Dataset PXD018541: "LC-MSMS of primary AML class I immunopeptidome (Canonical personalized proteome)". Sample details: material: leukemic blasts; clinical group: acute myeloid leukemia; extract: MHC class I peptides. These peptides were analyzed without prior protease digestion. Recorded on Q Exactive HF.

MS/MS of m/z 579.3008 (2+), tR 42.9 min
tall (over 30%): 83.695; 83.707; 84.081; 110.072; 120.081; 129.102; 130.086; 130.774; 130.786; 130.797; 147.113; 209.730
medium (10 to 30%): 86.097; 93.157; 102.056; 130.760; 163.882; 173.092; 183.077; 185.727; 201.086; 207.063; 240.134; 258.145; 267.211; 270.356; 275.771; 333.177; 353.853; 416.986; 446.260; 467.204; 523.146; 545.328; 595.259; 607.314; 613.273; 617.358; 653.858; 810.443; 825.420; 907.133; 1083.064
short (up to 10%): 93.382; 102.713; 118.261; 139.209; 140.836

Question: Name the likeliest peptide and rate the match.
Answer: EAFHQVLGEK, probability 0.99

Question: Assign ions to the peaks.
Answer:
84.081 imm K-17
86.097 imm L/I
102.056 a1
110.072 imm H
120.081 imm F
129.102 y1-18
130.086 y1-17
147.113 y1
173.092 a2
183.077 b2-18
201.086 b2
258.145 y2-18
333.177 y3
446.260 y4
467.204 b4-18
545.328 y5
595.259 b5-18
613.273 b5
810.443 y7
825.420 b7

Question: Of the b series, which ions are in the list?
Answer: b2, b5 and b7.

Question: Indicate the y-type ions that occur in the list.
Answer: y1, y3, y4, y5 and y7.

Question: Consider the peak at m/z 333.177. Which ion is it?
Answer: You are looking at y3 at m/z 333.177, which corresponds to the last 3 residues (GEK), charge 1+.

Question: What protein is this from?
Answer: BCL11 transcription factor A (BCL11A, Q9H165), residues 560 to 569.